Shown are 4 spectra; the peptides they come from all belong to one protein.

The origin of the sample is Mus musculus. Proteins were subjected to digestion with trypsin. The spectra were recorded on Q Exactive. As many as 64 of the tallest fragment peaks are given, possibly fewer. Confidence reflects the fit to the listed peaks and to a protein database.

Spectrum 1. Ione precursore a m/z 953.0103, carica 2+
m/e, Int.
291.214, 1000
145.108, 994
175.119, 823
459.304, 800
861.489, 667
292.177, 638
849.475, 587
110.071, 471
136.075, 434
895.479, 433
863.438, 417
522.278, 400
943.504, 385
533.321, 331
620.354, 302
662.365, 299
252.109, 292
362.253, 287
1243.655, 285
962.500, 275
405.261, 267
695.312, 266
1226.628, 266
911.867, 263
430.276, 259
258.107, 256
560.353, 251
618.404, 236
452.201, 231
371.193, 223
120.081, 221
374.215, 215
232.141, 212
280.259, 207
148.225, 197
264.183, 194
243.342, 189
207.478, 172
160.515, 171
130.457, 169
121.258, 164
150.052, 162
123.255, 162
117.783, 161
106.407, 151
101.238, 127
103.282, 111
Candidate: [+144.1021]-FLQESNVLYQHNLR
Confidence: very high, 99%
Other contenders: none
Fragment annotation: 110.071 H immonium, 120.081 F immonium, 136.075 Y immonium, 145.108 tag ion, 175.119 y1+, 264.183 a1+, 292.177 b1+, 371.193 int. LQE, 405.261 b2+, 522.278 y4-NH3+, 533.321 b3+, 662.365 b4+, 863.438 b6+, 943.504 y7+, 962.500 b7+, 1226.628 y10-NH3+, 1243.655 y10+

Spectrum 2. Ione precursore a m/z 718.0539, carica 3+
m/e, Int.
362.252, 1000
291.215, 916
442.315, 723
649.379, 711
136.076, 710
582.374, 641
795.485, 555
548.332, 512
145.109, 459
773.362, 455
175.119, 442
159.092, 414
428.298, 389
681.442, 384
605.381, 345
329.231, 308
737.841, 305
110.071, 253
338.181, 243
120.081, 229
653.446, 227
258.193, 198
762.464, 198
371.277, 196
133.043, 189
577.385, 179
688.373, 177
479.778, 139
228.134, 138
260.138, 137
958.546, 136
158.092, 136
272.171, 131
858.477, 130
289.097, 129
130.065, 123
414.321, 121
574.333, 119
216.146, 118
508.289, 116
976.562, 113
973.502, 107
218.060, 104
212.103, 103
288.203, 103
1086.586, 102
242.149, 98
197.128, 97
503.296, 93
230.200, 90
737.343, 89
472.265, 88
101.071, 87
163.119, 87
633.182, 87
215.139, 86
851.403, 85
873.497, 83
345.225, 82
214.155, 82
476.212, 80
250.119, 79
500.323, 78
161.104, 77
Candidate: [+144.1021]-LLGPGVNYSGC[+57.0215]QITWAK[+144.1021]
Confidence: very high, 99%
Other contenders: none
Fragment annotation: 101.071 Q immonium, 133.043 C(cam) immonium, 136.076 Y immonium, 145.109 tag ion, 159.092 W immonium, 197.128 int. IT-H2O, 212.103 int. GPG, 214.155 int. QI-CO, 215.139 int. IT, 218.060 int. GC[+57.0215], 230.200 a1+, 242.149 int. QI, 258.193 b1+, 289.097 int. C[+57.0215]Q, 291.215 y1+, 345.225 y2-NH3+, 362.252 y2+, 371.277 b2+, 428.298 b3+, 548.332 y3+, 582.374 b5+, 649.379 y4+, 653.446 a6+, 681.442 b6+, 762.464 y5+, 795.485 b7+, 873.497 y6-NH3+, 958.546 b8+

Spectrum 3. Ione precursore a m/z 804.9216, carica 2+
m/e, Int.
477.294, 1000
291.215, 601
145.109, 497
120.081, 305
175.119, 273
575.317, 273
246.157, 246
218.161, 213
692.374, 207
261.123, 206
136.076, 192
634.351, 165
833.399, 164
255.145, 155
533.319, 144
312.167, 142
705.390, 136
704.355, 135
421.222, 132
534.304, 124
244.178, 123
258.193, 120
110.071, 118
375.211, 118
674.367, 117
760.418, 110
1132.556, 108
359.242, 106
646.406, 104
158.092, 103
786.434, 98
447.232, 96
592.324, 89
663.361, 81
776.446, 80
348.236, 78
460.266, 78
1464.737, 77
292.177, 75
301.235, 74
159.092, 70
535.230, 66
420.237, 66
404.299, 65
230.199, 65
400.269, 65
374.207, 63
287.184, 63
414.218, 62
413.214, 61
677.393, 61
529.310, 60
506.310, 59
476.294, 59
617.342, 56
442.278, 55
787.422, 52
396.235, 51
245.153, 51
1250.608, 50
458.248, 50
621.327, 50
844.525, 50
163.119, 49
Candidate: [+144.1021]-TLTDEELADWK[+144.1021]
Confidence: very high, 99%
Other contenders: none
Fragment annotation: 145.109 tag ion, 159.092 W immonium, 218.161 a1+, 246.157 b1+, 291.215 y1+, 359.242 b2+, 442.278 b3-H2O+, 460.266 y2-NH3+, 477.294 y2+, 575.317 b4+, 592.324 y3+, 663.361 y4+, 704.355 b5+, 776.446 y5+, 833.399 b6+, 1132.556 b9+, 1250.608 y9+

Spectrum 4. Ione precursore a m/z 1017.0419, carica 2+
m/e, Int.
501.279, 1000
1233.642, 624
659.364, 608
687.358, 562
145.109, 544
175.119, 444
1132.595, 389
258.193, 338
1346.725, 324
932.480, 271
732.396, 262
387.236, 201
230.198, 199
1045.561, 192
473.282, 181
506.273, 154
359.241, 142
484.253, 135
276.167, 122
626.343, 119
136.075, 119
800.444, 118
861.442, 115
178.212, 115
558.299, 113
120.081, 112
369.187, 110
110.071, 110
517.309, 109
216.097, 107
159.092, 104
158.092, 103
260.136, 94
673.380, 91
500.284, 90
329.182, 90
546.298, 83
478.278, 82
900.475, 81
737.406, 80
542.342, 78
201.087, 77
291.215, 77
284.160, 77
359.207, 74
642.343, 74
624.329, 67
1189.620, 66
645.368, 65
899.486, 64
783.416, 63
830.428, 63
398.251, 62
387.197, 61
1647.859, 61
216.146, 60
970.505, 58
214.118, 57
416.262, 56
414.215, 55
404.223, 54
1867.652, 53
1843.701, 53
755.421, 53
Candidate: [+144.1021]-LENWITSLAESQLQTR
Confidence: very high, 99%
Other contenders: none
Fragment annotation: 145.109 tag ion, 158.092 y1-NH3+, 159.092 W immonium, 175.119 y1+, 201.087 int. AE, 216.097 int. SQ, 230.198 a1+, 258.193 b1+, 276.167 y2+, 329.182 int. SQL, 359.241 a2+, 387.197 y3-NH3+, 387.236 b2+, 404.223 y3+, 414.215 int. NWI, 473.282 a3+, 484.253 b3-NH3+, 500.284 y4-NH3+, 501.279 b3+, 517.309 y4+, 645.368 y5+, 659.364 a4+, 687.358 b4+, 732.396 y6+, 783.416 b5-NH3+, 800.444 b5+, 861.442 y7+, 932.480 y8+, 970.505 b7-H2O+, 1045.561 y9+, 1132.595 y10+, 1233.642 y11+, 1346.725 y12+

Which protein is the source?
Signal transducer and activator of transcription 3 (Stat3, P42227).

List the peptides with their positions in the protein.
FLQESNVLYQHNLR (71-84), TLTDEELADWK (234-244), LENWITSLAESQLQTR (263-278), LLGPGVNYSGCQITWAK (532-548).

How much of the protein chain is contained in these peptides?
Together they cover 58 out of 770 residues (8%).